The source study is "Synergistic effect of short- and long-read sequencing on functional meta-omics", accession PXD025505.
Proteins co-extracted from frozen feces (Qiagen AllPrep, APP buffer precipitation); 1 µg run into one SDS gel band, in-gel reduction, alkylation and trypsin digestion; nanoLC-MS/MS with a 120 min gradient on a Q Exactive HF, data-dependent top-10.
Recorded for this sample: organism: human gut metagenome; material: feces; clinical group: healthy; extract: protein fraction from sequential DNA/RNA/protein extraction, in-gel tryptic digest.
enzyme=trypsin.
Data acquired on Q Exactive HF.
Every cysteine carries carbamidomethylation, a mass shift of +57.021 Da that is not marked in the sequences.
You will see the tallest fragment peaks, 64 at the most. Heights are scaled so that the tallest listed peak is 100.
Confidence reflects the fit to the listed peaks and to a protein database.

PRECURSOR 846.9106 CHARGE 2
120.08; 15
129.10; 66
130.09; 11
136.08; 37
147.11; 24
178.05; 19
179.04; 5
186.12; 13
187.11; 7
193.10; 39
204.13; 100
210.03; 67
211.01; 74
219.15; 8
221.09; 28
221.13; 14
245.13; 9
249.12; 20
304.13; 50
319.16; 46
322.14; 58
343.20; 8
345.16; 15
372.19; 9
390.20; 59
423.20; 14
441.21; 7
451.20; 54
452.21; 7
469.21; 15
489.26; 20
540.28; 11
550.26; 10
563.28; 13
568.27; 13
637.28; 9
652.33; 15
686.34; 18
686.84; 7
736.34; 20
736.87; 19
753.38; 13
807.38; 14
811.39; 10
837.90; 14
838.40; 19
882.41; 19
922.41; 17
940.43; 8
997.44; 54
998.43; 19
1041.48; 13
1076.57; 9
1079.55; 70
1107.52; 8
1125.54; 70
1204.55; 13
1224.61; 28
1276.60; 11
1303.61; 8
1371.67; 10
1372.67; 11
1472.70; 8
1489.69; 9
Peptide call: GYTFVKDETYVADGK (99%)
Modifications: none
Error: +1.4 ppm
Explained intensity: 73%
Bond coverage: 13 of 14
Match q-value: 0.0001
Order not fixed by the main ion series: G1-Y2
Interpreted peaks: Imm-F (120.08), y1-H2O (129.10), y1-NH3 (130.09), Imm-Y (136.08), y1 (147.11), y2-H2O (186.12), y2-NH3 (187.11), a2 (193.10), y2 (204.13), b2 (221.09), int. TF-CO (221.13), int. TF (249.12), b3-H2O (304.13), y3 (319.16), b3 (322.14), int. VKD (343.20), y4-H2O (372.19), y4 (390.20), b4-H2O (451.20), b4 (469.21), a5 (540.28), b5-H2O (550.26), y10²⁺ (563.28), b5 (568.27), y6 (652.33), y12²⁺ (686.34), y7-NH3 (736.34), y13²⁺ (736.87), y7 (753.38), b7 (811.39), prec-H2O²⁺ (837.90), prec-NH3²⁺ (838.40), y8 (882.41), b8 (940.43), y9 (997.44), b9 (1041.48), y10-H2O (1107.52), y10 (1125.54), b10 (1204.55), y11 (1224.61), b11 (1303.61), y12 (1371.67), y12+i (1372.67), b13 (1489.69)